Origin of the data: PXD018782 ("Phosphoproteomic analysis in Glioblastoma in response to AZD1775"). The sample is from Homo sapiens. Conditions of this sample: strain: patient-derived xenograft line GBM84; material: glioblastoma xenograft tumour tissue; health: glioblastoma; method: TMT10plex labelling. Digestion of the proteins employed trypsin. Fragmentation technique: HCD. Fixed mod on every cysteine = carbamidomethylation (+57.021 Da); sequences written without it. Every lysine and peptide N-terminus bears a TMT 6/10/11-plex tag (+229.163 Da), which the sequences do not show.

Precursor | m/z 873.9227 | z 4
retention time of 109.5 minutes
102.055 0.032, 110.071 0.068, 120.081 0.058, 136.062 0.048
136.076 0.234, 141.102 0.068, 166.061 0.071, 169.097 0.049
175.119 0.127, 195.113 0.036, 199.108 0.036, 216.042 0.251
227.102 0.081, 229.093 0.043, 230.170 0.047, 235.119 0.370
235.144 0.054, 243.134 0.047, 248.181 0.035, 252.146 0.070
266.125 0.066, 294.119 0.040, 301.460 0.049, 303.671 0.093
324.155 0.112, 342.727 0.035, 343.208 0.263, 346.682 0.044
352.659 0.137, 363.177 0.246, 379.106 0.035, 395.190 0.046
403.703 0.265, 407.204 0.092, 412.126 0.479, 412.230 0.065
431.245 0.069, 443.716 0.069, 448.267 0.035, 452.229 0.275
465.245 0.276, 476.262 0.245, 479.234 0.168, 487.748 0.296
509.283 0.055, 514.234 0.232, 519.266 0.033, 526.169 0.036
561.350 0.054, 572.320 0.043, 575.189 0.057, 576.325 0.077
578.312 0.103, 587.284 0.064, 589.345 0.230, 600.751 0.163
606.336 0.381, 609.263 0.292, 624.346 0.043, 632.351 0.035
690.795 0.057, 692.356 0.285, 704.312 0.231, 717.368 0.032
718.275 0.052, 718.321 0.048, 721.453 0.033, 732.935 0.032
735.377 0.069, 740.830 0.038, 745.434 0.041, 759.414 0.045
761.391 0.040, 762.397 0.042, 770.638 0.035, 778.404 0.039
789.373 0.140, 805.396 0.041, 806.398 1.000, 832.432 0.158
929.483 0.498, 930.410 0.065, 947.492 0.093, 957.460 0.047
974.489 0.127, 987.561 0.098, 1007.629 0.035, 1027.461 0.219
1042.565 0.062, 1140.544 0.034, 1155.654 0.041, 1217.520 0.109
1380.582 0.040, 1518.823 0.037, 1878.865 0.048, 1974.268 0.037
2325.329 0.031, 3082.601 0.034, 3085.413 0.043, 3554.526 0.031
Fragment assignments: 806.398 is b5; 929.483 is y9-H3PO4; 412.126 is internal PAY(ph); 606.336 is y6-H3PO4; 235.119 is internal PH; 692.356 is b4; 465.245 is y9-H3PO4++; 343.208 is y3; 216.042 is imm. Y(ph); 363.177 is internal PHQ; 476.262 is internal PHQL; 136.076 is imm. Y; 514.234 is y9++; 704.312 is y6; 589.345 is internal PHQLL; 1027.461 is y9; 832.432 is y8-H3PO4; 789.373 is b5-NH3; 352.659 is y6++; 974.489 is b7; 175.119 is y1; 324.155 is internal PPE; 1217.520 is b8; 578.312 is b3; 303.671 is y6-H3PO4++; 227.102 is internal PE; 735.377 is y7-H3PO4; 431.245 is b2; 141.102 is internal PA-CO; 110.071 is imm. H; 266.125 is internal HQ; 412.230 is y4-H3PO4; 930.410 is y8; 1042.565 is y10-H3PO4; 120.081 is imm. F; 575.189 is internal PAY(ph)Y; 509.283 is y5-H3PO4; 169.097 is internal PA; 243.134 is internal LE; 957.460 is b7-NH3; 230.170 is whole tag; 759.414 is y14-H3PO4++; 229.093 is internal NN; 1155.654 is y11-H3PO4; 1380.582 is b9; 778.404 is a5; 526.169 is internal NPAY(ph); 199.108 is internal PE-CO; 195.113 is internal PP; 1140.544 is y10; 102.055 is imm. E
Shortlist: {"NSFNNPAY(ph)YVLEGVPHQLLPPEPPS(ph)PAR": "near certain"}
Formula: C151[13C]4H233N38[15N]O49P2
Calculated monoisotopic mass: 3491.6519 Da
Mass error: +2.8 ppm
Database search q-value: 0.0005
Protein: Phosphatidylinositol 3,4,5-trisphosphate 5-phosphatase 2 (INPPL1, O15357)
Species: Homo sapiens
Neutral mass: 3491.662 Da